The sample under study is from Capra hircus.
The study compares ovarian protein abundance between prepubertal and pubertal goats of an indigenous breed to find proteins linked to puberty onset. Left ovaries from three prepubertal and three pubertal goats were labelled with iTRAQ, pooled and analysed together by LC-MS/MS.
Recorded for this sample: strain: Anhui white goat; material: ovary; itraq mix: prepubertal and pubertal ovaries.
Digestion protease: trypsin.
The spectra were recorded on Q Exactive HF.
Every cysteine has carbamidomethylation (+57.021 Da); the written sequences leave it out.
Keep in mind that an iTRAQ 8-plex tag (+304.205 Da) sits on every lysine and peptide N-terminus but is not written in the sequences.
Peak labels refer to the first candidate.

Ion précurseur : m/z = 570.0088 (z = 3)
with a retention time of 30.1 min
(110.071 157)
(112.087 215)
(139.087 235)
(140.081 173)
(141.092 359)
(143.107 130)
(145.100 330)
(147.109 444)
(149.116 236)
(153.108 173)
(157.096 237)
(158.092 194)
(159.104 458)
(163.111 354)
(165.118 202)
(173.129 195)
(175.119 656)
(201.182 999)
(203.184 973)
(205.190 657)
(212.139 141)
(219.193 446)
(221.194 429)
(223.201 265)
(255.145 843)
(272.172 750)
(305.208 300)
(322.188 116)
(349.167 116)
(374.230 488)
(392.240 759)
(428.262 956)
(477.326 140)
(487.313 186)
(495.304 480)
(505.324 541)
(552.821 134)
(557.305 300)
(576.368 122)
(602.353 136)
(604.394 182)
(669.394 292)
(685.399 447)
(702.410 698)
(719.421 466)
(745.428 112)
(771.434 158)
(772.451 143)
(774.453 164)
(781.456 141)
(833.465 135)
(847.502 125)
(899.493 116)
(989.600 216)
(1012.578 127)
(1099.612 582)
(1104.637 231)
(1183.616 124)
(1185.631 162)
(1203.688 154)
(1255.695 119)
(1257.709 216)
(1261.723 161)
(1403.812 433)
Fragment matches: 175.12 y1 +R, 272.17 y2 +P, 428.26 y4 +GV, 557.31 y5 +E, 989.60 y6 +K, 495.30 y6 2+, 1104.64 y7 +D, 552.82 y7 2+, 1203.69 y8 +V, 602.35 y8 2+, 392.24 b1 +S, 505.32 b2 +I, 604.39 b3 +V, 719.42 b4 +D, 576.37 b5 2+ +K, 669.39 b7 2+ +EG, 158.09 y1-NH3, 255.15 y2-NH3, 487.31 b2-H2O, 477.33 a2, 112.09 Imm-R-NH3
Rank 1: SIVDKEGVPR, probability 99%
Monoisotopic mass: 1707.0140 Da
Backbone bonds with an ion: 9 of 9
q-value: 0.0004
Precursor neutral mass: 1707.005 Da
Order not shown by the fragments: none